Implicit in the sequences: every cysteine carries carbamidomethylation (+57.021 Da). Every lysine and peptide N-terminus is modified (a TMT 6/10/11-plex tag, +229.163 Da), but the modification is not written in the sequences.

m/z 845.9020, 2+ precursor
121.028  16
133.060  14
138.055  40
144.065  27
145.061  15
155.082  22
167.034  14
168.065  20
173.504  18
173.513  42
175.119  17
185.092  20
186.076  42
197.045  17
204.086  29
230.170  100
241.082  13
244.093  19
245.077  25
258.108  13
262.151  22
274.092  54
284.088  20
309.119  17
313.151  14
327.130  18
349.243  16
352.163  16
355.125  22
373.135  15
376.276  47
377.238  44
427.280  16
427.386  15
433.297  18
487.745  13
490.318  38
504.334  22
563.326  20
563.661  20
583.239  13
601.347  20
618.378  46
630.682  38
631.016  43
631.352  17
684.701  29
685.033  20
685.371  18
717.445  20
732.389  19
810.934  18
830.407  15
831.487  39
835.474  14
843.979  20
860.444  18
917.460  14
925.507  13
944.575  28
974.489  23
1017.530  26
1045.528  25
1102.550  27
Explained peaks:
133.060 y2
377.238 b1
732.389 b5
860.444 b6
917.460 b7
974.489 b8
1045.528 b9
1102.550 b10
349.243 a1
1017.530 a9
230.170 whole tag
Best match: FPSGNQGGAGPSQGSGG [90%]
Explained intensity: 21%
Bonds covered: 8 of 16
Measured neutral mass: 1689.789 Da
Peptide ends: one end was not made by the enzyme

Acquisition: Material from Homo sapiens was analysed. Conditions of this sample: material: pituitary tumour tissue; clinical group: non-functioning pituitary tumour; extract: TiO2 phosphopeptide enrichment; tmt channels: non-invasive/non-recurrent (126), invasive (127, 129), recurrent (130); fraction: bRPLC fraction 2. Protease: trypsin. Instrument and fragmentation method: LTQ Orbitrap, HCD.